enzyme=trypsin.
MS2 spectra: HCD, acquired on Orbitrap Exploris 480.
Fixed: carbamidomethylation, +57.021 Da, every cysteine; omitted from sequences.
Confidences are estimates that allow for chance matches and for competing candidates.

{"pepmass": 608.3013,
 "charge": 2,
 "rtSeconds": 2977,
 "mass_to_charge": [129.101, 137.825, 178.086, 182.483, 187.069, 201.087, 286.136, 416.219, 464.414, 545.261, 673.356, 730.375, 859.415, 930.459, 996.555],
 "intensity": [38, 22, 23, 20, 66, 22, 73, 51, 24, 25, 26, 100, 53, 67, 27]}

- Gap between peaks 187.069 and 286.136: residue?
  The distance between the peaks is 99.067, which fits the residue mass of valine (V), 99.068.

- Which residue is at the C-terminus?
  Arginine, R.

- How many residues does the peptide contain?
  Residues: 13.

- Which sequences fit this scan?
  DAVAEGGSIPGSR
How sure: 99%

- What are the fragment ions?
  - b2, 187.069
- b3, 286.136
- y4, 416.219
- y7, 673.356
- y8, 730.375
- y9, 859.415
- y10, 930.459

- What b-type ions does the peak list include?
  b2 and b3.